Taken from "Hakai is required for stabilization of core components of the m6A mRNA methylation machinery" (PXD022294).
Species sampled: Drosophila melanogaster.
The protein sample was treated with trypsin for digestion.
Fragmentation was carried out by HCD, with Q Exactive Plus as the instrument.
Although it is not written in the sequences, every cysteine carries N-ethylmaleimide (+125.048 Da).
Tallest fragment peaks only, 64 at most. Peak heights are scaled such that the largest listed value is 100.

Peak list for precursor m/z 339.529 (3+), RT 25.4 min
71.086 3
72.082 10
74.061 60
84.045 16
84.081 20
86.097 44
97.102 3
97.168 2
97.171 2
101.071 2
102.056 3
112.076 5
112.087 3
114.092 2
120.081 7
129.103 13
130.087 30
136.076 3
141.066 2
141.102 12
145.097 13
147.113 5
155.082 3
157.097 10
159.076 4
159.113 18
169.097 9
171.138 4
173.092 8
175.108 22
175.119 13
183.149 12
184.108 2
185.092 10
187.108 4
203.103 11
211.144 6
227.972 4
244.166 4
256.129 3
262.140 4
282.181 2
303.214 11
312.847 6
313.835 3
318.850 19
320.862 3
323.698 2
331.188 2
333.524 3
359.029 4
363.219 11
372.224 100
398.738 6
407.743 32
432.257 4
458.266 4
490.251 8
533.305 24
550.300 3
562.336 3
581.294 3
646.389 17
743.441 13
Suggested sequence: TTAPLTEKR
Conf.: 0.99
Chemical formula: C43H77N13O15
Theoretical neutral mass: 1015.5662 Da
Intensity explained: 72%
Bond coverage: 8 of 8
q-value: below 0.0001
Protein's organism: Drosophila melanogaster
Labelled peaks: 74.06: a1 | 84.05: imm E-H2O | 84.08: imm K-NH3 | 86.10: imm L/I | 102.06: imm E | 112.09: imm R-NH3 | 141.10: int(AP-CO) | 145.10: int(TA-CO) | 155.08: int(TA-H2O) | 169.10: int(AP) | 173.09: int(TA) | 175.11: a2 | 175.12: y1 | 183.15: int(PL-CO) | 185.09: b2-H2O | 203.10: b2 | 211.14: int(PL) | 256.13: b3-H2O | 282.18: int(APL) | 303.21: y2 | 323.70: y5 2+ | 333.52: precursor-H2O 3+ | 363.22: y6-H2O 2+ | 372.22: y6 2+ | 398.74: y7-H2O 2+ | 407.74: y7 2+ | 432.26: y3 | 458.27: y8 2+ | 533.31: y4 | 646.39: y5 | 743.44: y6